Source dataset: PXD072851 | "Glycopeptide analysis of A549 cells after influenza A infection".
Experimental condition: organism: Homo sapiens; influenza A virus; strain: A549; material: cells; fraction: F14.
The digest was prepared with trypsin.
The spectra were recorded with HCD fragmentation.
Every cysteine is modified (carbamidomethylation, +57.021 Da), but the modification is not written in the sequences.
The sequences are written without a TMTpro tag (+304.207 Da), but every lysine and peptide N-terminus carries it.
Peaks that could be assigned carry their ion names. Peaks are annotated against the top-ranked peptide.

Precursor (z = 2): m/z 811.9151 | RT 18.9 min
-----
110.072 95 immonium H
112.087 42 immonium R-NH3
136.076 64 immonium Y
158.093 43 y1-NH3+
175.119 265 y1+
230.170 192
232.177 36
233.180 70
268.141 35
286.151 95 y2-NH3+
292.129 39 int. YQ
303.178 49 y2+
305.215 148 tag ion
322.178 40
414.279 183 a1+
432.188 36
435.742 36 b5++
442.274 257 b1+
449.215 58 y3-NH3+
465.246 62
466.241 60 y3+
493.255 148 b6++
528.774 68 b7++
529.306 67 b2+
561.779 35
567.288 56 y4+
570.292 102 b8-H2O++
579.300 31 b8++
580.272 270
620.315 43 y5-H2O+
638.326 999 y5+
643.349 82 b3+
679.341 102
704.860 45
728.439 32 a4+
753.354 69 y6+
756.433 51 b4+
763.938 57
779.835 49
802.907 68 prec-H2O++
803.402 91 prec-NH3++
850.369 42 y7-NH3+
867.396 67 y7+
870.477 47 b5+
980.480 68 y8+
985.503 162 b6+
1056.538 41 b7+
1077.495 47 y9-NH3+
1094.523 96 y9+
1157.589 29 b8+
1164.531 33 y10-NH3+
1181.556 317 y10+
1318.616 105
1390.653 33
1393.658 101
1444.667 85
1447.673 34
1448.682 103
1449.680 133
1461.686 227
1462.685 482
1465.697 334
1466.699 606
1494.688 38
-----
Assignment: HSNLNDATYQR, confident
PTMs: only the fixed ones
Elemental formula: C62[13C]7H108N20[15N]2O23
Calculated mass: 1621.8133 Da
Precursor mass error: +1.4 ppm
Intensity explained: 56%
Bonds covered: 10 of 10
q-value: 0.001
Taxon: Influenza A
Precursor neutral mass: 1621.816 Da
Order taken from the database: none